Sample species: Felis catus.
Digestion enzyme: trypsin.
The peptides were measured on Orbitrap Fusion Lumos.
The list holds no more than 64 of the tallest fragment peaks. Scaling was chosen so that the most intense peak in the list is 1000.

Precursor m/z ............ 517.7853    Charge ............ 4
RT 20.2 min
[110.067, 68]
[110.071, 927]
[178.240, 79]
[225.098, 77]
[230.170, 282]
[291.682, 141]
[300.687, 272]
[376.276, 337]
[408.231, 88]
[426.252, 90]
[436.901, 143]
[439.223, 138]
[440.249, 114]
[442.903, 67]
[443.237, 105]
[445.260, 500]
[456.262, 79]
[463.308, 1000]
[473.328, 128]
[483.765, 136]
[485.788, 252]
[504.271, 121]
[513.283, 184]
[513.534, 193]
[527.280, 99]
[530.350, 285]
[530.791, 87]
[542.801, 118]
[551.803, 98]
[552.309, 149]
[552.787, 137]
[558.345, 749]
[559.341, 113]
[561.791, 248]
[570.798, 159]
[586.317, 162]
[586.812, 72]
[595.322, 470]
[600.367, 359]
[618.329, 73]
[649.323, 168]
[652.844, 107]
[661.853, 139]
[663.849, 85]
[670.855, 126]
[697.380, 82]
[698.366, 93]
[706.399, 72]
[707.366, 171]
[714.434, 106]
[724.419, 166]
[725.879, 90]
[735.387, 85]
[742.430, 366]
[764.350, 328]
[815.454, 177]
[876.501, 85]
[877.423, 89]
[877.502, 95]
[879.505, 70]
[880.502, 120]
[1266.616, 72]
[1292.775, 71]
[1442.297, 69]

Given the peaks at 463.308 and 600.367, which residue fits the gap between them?
The peaks are 137.059 apart, matching histidine (H) with residue mass 137.059.

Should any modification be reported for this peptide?
Yes. Reportable: a TMT 6/10/11-plex tag on the N-terminus and a TMT 6/10/11-plex tag on K16.

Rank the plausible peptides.
[+229.1629]-SAGLPSHSSSISQHSK[+229.1629] (confidence 99%)

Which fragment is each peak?
- 110.071: immonium H
- 225.098: int(SH)
- 230.170: whole tag
- 291.682: y3-H2O++
- 300.687: y3++
- 376.276: y1
- 408.231: y5++
- 440.249: b7++
- 442.903: y10+++
- 443.237: y10+++ M+1
- 445.260: b3
- 456.262: y6-NH3++
- 463.308: y2
- 483.765: b8++
- 504.271: y12+++
- 513.283: parent-H2O++++
- 513.534: parent-NH3++++
- 527.280: b9++
- 530.350: a4
- 542.801: y8-H2O++
- 551.803: y8++
- 558.345: b4
- 561.791: b10-H2O++
- 570.798: b10++
- 586.317: y9-H2O++
- 586.812: y9-NH3++
- 595.322: y9++
- 600.367: y3
- 618.329: b11-H2O++
- 661.853: b12-H2O++
- 663.849: y10++
- 670.855: b12++
- 698.366: y11-H2O++
- 707.366: y11++
- 714.434: a6
- 724.419: b6-H2O
- 725.879: b13-H2O++
- 742.430: b6
- 815.454: y5

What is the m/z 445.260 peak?
The annotation at m/z 445.260 is b3, which stands for the first 3 residues (SAG), charge 1+.

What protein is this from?
Alpha-ketoglutarate dehydrogenase subunit 4 (KGD4, A0ABI7XYJ1), residues 55 to 70.